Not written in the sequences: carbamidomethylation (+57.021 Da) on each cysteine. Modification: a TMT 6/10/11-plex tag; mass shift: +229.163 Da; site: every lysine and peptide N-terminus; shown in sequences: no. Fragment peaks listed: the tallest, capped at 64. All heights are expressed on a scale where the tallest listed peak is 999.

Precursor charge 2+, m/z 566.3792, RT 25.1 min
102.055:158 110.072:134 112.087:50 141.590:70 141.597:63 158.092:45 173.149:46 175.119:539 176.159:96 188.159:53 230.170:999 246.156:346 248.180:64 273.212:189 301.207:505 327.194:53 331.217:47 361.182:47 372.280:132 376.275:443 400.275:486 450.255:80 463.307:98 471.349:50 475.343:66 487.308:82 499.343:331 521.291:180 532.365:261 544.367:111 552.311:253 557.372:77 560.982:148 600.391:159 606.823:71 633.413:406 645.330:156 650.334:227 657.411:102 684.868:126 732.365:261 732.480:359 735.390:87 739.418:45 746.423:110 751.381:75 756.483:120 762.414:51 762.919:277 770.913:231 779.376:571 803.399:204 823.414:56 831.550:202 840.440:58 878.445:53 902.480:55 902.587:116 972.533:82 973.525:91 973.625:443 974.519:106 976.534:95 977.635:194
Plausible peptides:
#1 AVVTGVK, 99%
Mods: only the fixed ones; Error: +0.8 ppm; Matched intensity: 43%; Bonds covered: 6 of 6; Taxon: Oceanidesulfovibrio marinus; Measured neutral mass: 1130.744 Da; Cleavage: one end was not made by the enzyme
Fragment ions: [(230.170, "whole tag"), (273.212, "a(1)"), (301.207, "b(1)"), (372.280, "a(2)"), (376.275, "y(1)"), (400.275, "b(2)"), (471.349, "a(3)"), (475.343, "y(2)"), (499.343, "b(3)"), (532.365, "y(3)"), (557.372, "parent-H2O++"), (600.391, "b(4)"), (633.413, "y(4)"), (657.411, "b(5)"), (732.480, "y(5)"), (756.483, "b(6)"), (831.550, "y(6)")]

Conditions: Sample origin: Oceanidesulfovibrio marinus. Sample details: run type: fraction series; strain: CS1; material: cells. The peptides result from digestion with trypsin. The peptide ions were fragmented by HCD; the mass spectrometer was Q Exactive Plus.